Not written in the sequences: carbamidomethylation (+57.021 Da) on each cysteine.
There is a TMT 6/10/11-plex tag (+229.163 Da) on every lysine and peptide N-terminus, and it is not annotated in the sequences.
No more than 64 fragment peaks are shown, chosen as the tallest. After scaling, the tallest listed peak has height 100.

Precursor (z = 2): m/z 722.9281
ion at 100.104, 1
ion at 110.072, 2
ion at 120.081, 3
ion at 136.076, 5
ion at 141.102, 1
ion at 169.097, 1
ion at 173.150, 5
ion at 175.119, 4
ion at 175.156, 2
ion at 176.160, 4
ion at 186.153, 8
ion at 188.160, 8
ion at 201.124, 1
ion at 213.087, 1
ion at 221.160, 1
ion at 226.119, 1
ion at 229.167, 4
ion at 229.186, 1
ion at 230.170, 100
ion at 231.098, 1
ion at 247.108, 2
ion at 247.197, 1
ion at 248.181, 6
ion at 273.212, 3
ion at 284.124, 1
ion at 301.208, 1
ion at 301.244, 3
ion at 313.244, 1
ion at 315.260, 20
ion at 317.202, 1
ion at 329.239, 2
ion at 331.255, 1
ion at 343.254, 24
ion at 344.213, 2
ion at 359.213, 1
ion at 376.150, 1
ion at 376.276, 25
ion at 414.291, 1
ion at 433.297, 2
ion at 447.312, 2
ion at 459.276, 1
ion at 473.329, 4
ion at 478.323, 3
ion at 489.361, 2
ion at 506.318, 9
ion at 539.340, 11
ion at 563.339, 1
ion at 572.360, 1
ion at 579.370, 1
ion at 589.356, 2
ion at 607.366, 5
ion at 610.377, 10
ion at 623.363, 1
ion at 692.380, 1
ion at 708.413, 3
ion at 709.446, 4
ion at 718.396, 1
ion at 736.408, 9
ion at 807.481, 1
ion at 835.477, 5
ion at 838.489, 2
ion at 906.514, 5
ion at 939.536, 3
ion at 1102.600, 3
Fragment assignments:
y1: 376.276
y2: 539.340
y3: 610.377
y4: 709.446
y5: 838.489
y6: 939.536
y7: 1102.600
b1: 343.254
b2: 506.318
b3: 607.366
b4: 736.408
b5: 835.477
b6: 906.514
b3-H2O: 589.356
b4-H2O: 718.396
a1: 315.260
a2: 478.323
a3: 579.370
a4: 708.413
a5: 807.481
TE-H2O internal: 213.087
TE internal: 231.098
immonium Y: 136.076
intact tag: 230.170
Ranked matches:
1. LYTEVAYK - near certain
Modifications: only the fixed ones; Explained intensity: 73%; Cleavages seen: 7 of 7; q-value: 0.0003; Neutral mass: 1443.842 Da; Order taken from the database: none

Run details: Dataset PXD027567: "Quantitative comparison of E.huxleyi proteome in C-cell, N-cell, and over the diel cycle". This one is from Emiliania huxleyi. The sample was digested using trypsin. Data were collected with HCD fragmentation on Q Exactive HF.